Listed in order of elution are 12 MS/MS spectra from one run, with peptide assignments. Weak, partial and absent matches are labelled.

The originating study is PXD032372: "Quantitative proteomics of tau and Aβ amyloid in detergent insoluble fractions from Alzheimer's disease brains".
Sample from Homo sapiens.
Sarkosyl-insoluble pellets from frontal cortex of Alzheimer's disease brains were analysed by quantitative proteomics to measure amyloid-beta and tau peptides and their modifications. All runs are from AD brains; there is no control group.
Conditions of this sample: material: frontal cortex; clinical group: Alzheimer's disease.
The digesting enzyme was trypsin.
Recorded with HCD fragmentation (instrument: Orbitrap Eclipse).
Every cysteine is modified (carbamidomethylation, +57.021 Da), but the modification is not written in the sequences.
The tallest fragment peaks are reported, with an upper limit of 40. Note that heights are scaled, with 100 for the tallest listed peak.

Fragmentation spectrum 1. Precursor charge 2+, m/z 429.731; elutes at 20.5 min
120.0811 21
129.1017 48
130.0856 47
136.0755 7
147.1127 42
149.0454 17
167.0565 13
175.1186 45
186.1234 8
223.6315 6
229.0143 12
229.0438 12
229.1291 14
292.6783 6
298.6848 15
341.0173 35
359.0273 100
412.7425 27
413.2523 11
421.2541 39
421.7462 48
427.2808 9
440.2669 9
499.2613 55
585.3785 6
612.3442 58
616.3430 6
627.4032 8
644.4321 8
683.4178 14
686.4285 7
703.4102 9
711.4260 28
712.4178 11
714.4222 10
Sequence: unidentified

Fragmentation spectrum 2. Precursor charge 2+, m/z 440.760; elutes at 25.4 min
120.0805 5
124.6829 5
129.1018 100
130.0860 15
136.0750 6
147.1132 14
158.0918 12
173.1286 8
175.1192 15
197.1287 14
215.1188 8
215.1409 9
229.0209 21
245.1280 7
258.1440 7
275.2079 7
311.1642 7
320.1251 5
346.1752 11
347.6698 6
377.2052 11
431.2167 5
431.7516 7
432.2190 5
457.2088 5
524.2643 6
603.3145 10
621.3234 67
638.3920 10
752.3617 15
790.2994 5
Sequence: unknown

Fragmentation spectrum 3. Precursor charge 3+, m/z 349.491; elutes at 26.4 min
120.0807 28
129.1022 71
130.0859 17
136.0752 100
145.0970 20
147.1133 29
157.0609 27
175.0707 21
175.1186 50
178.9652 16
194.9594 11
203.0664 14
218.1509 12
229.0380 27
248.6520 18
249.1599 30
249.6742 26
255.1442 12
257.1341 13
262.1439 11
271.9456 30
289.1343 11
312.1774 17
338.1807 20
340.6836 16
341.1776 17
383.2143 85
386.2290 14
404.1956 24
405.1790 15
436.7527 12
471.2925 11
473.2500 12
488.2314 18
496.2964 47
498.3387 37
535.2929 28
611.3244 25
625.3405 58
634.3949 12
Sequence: unknown

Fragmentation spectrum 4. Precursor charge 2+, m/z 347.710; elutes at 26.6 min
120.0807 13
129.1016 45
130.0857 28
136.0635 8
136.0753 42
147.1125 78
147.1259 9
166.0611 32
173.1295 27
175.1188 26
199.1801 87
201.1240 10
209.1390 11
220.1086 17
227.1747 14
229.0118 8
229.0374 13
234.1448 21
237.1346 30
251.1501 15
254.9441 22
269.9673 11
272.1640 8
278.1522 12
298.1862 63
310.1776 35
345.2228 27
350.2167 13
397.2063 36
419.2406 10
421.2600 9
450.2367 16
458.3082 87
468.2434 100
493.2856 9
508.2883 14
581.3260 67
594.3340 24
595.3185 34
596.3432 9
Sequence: unknown

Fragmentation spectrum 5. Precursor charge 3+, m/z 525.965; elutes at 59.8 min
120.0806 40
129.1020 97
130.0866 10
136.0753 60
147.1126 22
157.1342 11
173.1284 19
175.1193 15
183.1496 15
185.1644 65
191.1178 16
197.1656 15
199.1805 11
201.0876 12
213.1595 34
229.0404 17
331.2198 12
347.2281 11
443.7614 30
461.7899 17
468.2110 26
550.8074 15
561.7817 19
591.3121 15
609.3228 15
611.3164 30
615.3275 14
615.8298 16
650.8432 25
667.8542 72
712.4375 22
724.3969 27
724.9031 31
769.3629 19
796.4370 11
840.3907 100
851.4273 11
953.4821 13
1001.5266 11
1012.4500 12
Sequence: KLIVAYVDDLDRR
Confidence in the match: fairly confident
PTMs: none | Protein: Transcription elongation regulator 1 (TCERG1, O14776) | Protein positions: 1069-1081
Peak annotations:
136.08	imm Y
175.12	y1
331.22	y2
561.78	y9^2
611.32	y10^2
667.85	y11^2
724.40	y12^2
724.90	y12^2 iso1
Likely interfering peptide: VIACFDSLK (2+), giving y1 147.11, b2 213.16, y3 347.23, y5 609.32, y7 840.39, y8 953.48

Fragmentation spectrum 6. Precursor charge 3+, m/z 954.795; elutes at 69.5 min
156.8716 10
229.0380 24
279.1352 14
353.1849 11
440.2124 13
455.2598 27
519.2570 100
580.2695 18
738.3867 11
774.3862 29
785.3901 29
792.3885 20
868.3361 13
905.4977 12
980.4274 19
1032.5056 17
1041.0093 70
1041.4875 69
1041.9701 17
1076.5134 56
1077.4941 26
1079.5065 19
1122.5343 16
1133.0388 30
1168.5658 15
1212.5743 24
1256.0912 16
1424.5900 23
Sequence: [Gln->pyro-Glu]-QAGLSSAIAPFSSDSPRPTHPSPQSSNR
Confidence in the match: fairly confident
PTMs: cyclisation to pyroglutamate on the N-terminus | Protein: Calmodulin-regulated spectrin-associated protein 2 (CAMSAP2, Q08AD1) | Protein positions: 949-976
Peak annotations:
353.18	b4
440.21	b5
580.27	b7-18
774.39	y14^2
1041.01	y19^2
1076.51	y20^2
1079.51	b22-17^2
1133.04	y21^2
1168.57	y22^2

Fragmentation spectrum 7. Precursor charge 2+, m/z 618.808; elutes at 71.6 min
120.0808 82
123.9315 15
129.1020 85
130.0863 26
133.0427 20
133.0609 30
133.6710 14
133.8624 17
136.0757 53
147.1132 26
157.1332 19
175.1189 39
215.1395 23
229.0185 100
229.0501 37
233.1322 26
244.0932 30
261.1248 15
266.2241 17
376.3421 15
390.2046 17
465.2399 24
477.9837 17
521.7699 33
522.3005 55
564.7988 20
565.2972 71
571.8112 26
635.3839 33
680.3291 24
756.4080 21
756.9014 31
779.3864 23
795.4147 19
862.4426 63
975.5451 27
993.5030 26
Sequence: DQTIVDPFSSK
Confidence in the match: leaning
Peak annotations:
120.08	imm F
129.10	y1-18
130.09	y1-17
147.11	y1
244.09	b2
390.20	y7^2
565.30	y5
680.33	y6
779.39	y7

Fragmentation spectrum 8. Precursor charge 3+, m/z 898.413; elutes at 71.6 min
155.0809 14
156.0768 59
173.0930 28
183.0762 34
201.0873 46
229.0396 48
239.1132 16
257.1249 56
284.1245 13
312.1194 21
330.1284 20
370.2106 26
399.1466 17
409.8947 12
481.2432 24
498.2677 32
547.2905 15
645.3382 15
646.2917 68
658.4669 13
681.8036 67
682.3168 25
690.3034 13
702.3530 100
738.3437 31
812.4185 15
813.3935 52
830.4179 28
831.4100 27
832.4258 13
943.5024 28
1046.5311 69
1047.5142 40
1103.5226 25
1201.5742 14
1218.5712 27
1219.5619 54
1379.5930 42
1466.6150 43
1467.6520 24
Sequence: no confident match

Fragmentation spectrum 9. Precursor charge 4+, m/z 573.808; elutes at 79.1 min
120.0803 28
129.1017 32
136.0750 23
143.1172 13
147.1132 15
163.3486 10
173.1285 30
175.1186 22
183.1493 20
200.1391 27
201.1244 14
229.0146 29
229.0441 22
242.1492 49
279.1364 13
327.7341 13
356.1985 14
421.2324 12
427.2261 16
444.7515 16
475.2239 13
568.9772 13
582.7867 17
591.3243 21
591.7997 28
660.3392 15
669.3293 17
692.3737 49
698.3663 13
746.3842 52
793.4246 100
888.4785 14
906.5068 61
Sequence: unidentified
Several fragments fit a peptide of similar m/z: GAILTTMLATR (2+), giving y1 175.12, b3 242.15, y5 591.32, y6 692.37, y7 793.42, y8 906.51

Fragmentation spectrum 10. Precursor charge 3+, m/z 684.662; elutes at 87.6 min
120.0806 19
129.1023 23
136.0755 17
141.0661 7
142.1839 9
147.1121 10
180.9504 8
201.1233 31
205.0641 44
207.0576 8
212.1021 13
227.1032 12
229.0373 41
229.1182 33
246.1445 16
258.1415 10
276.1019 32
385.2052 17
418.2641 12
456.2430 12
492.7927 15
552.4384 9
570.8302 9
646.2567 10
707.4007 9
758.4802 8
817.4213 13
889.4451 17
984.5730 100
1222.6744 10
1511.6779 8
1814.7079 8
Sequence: unidentified

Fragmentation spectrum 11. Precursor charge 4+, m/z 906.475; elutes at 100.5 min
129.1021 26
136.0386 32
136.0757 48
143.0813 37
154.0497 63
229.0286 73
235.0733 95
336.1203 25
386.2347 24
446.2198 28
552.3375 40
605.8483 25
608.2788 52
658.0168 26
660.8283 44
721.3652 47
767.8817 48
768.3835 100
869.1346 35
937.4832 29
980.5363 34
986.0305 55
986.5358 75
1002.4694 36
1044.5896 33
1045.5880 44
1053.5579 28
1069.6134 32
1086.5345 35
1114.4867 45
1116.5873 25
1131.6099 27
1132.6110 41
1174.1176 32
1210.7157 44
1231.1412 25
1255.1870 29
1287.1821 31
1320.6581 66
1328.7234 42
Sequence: unidentified

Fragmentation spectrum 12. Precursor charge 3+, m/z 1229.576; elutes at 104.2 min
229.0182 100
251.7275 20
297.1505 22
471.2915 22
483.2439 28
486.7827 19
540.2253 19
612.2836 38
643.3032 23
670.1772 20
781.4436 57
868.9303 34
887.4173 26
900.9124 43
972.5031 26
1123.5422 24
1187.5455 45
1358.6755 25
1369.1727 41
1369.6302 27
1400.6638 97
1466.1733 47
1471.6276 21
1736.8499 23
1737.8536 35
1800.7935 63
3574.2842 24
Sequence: IAGTNAEVMPAQWEFQIGPCEGISM[Oxidation]GDHLWVAR
Confidence in the match: tentative
Peak annotations:
781.44	y6
887.42	b9
900.91	y16^2
1187.55	y10
1369.63	b13
1400.66	y24^2
1466.17	y25^2
1800.79	y16